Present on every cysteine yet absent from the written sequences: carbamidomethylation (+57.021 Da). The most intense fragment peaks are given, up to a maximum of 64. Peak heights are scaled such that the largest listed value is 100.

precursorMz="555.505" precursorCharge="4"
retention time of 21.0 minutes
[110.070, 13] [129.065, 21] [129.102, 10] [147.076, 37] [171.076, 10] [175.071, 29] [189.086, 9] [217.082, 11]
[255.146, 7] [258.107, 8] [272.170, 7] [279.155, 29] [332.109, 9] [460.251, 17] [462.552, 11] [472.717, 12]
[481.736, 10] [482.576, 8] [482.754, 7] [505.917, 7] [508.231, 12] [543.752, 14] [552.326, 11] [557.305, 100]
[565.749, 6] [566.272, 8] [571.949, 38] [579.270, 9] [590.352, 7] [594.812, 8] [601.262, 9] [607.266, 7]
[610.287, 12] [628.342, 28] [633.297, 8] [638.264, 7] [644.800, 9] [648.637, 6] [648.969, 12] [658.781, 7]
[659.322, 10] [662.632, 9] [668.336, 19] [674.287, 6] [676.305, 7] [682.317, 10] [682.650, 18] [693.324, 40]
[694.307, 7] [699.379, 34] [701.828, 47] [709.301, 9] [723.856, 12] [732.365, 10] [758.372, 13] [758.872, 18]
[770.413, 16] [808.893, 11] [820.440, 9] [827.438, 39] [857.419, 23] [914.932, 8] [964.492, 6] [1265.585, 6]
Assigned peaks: y2 +PR (272.170), y4 +ST (460.251), y5 +P (557.305), y5++ (279.155), y6 +A (628.342), y7 +A (699.379), y8 +A (770.413), y9 +G (827.438), y10 +H (964.492), y10++ (482.754), y13 +DEG (1265.585), y13++ (633.297), y14++ +H (701.828), y15++ +I (758.372), y15+++ (505.917), y16++ +T (808.893), y17++ +P (857.419), y17+++ (571.949), y18++ +D (914.932), y18+++ (610.287), y19+++ +D (648.637), y20+++ +T (682.317), b2 +SS (175.071), y2-NH3 (255.146), b3-H2O (258.107), a2 (147.076), int(GA) (129.065), int(ST-H2O) (171.076), int(ST) (189.086), int(TD) (217.082), int(TDD) (332.109), int(PTIHDE) (693.324), imm(H) (110.070), y19+++ 13C (648.969), y20+++ 13C (682.650), y15++ 13C (758.872)
Candidate: SSTDDPTIHDEGHGAAAPSTPR
Confidence in the match: confident, 99%
Modified residues: none
Monoisotopic mass: 2217.9887 Da
Cleavages seen: 16 of 21
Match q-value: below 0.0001
Protein: Microneme protein, putative (TGME49_208730, S8GKM2)
Order not shown by the fragments: D10-G12, S19-T20, P21-R22

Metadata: The sample derives from Toxoplasma gondii ME49. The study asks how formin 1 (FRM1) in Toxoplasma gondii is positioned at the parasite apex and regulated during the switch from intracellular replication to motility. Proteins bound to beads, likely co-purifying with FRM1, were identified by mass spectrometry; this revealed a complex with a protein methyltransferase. Sample conditions: strain: ME49; extract: in-gel tryptic digest. enzyme=trypsin. Instrument used: Orbitrap Eclipse.